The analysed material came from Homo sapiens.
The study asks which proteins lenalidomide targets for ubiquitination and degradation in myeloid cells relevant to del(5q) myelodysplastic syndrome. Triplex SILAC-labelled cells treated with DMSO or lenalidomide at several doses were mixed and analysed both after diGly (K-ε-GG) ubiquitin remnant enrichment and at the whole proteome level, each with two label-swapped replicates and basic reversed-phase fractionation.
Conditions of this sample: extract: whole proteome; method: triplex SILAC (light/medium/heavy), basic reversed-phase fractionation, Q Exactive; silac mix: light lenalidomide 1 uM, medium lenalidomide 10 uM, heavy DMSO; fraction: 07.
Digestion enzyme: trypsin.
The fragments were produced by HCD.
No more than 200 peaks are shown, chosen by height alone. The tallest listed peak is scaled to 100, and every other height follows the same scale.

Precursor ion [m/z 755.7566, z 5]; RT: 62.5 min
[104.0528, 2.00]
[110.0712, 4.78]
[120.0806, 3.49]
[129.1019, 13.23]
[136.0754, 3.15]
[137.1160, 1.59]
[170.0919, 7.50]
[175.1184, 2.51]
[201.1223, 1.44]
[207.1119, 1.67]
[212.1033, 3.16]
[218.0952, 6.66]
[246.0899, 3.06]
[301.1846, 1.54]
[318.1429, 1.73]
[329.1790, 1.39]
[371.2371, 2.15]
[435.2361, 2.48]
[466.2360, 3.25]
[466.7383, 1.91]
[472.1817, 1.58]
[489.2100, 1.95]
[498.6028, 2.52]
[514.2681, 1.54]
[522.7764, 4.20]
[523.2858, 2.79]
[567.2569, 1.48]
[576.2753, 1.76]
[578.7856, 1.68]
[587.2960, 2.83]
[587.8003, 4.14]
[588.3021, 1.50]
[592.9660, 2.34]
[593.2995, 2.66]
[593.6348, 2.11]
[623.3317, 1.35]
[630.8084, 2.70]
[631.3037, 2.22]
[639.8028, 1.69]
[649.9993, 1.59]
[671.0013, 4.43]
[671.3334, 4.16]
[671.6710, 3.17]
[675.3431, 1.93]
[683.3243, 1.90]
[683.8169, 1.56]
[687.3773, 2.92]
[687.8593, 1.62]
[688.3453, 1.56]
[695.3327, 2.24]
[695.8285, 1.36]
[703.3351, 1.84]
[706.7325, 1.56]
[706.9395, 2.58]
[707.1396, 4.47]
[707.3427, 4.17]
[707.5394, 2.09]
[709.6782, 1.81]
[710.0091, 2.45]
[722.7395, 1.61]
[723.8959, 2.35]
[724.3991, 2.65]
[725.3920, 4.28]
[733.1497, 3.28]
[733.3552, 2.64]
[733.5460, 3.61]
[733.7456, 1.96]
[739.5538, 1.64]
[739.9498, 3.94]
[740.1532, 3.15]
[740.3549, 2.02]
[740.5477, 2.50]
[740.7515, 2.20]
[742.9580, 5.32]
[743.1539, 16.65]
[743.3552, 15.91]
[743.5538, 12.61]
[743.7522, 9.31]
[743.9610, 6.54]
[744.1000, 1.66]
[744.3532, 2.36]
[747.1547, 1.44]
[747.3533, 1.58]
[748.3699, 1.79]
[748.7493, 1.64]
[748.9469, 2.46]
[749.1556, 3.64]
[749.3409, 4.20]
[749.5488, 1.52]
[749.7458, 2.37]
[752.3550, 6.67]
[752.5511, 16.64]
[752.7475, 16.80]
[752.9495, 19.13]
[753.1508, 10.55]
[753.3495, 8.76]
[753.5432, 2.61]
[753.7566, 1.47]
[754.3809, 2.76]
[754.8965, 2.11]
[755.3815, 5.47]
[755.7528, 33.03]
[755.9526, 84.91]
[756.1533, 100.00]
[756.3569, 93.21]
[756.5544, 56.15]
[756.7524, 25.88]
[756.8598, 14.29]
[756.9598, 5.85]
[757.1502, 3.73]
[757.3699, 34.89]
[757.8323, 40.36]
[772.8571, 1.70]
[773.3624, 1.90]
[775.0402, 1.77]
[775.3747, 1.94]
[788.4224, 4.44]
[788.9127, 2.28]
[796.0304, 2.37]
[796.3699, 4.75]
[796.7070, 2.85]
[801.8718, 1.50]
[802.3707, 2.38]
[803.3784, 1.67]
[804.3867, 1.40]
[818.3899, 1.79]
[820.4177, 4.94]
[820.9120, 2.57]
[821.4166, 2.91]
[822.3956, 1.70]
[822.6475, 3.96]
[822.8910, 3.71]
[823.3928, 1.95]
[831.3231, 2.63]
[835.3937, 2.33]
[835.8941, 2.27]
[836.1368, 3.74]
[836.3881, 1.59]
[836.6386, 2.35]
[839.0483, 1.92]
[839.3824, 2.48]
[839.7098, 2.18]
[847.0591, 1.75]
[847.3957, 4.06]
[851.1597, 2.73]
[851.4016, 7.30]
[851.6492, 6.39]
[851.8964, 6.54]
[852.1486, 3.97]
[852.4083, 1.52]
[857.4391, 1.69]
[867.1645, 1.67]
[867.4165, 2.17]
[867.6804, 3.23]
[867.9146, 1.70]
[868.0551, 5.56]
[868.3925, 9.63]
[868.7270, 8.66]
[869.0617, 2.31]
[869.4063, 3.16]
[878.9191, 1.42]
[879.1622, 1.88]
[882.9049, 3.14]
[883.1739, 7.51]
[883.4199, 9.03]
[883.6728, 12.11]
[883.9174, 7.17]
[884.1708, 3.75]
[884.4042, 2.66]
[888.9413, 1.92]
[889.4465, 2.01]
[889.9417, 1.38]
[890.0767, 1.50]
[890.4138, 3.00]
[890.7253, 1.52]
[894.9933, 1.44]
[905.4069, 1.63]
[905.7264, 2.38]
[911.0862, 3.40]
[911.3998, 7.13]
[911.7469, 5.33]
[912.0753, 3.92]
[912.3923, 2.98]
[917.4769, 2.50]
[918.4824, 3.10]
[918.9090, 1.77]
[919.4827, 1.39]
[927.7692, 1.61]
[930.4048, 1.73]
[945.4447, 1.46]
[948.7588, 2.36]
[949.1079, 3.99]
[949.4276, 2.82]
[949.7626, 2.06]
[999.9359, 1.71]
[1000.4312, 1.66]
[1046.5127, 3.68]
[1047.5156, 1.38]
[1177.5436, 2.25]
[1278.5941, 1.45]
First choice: NMKDAKDKLESEMEDAYHEHQANLLRQDLM(ox)R, probability 99%
Mods: oxidation on M30 | Chemical formula: C156H252N48O55S3 | Monoisotopic mass: 3773.7560 Da | Precursor error: -2.5 ppm | Intensity explained: 45% | Bond coverage: 16 of 30 | Source protein: Splicing factor, proline- and glutamine-rich (SFPQ, P23246) | Location: 511-541 | Measured neutral mass: 3773.747 Da
Assignments: 104.05 is imm. M, 110.07 is imm. H, 136.08 is imm. Y, 175.12 is y1, 218.10 is a2, 246.09 is b2, 371.24 is y3-CH4SO, 435.24 is y3, 466.24 is b8++, 466.74 is b8++ isotope, 472.18 is b4-NH3, 489.21 is b4, 514.27 is b9-NH3++, 522.78 is b9++, 578.79 is b10-NH3++, 587.30 is b10++, 592.97 is y14+++, 593.30 is y14+++ isotope, 593.63 is y14+++ 2nd isotope, 623.33 is y10++, 630.81 is b11++, 671.00 is y16+++, 671.33 is y16+++ isotope, 671.67 is y16+++ 2nd isotope, 688.35 is b6, 695.33 is b12++, 695.83 is b12++ isotope, 742.96 is p-CH4SO^5, 743.15 is p-CH4SO^5 isotope, 743.36 is p-CH4SO^5 2nd isotope, 743.55 is p-CH4SO^5 3rd isotope, 752.36 is y18+++, 755.75 is p^5, 755.95 is p^5 isotope, 756.15 is p^5 2nd isotope, 756.36 is p^5 3rd isotope, 788.42 is y13-CH4SO++, 796.03 is y19+++, 796.37 is y19+++ isotope, 796.71 is y19+++ 2nd isotope, 820.42 is y13++, 820.91 is y13++ isotope, 821.42 is y13++ 2nd isotope, 839.05 is y20+++, 839.38 is y20+++ isotope, 839.71 is y20+++ 2nd isotope, 868.06 is y21+++, 868.39 is y21+++ isotope, 868.73 is y21+++ 2nd isotope, 869.06 is y21+++ 3rd isotope, 888.94 is y14++, 889.45 is y14++ isotope, 889.94 is y14++ 2nd isotope, 905.73 is b23+++, 911.09 is y22+++, 948.76 is y23+++, 999.94 is b17++, 1000.43 is b17++ isotope